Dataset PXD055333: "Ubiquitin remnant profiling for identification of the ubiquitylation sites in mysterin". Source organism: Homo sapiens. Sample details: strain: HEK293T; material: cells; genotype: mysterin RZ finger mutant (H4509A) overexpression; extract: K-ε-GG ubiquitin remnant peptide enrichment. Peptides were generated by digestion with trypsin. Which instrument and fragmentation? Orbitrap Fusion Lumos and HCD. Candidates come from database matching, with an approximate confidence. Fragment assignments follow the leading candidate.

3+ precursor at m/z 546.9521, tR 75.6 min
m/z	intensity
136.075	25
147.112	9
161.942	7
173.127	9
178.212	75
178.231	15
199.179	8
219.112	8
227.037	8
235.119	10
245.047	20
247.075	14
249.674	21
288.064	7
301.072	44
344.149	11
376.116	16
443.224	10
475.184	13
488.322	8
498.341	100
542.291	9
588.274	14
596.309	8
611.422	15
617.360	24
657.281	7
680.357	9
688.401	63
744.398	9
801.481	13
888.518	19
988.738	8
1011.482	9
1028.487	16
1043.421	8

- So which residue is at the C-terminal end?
  Residue: lysine (K).

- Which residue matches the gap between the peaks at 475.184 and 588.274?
  Here the gap is 113.090, a match for leucine or isoleucine (L/I) with its residue mass of 113.084.

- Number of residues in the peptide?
  Residues: 13.

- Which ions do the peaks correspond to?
  136.075 imm Y; 147.112 y1; 247.075 b2; 376.116 b3; 443.224 internal AEK(+114.04); 475.184 b4; 488.322 y3; 542.291 internal AEK(+114.04)V; 588.274 b5; 617.360 y4; 688.401 y5; 801.481 y6; 888.518 y7

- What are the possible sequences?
  MDEVLYSIAEK(+114.04)VK (very likely, 95%)

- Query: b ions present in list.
  b2, b3, b4 and b5.

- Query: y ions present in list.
  y1, y3, y4, y5, y6 and y7.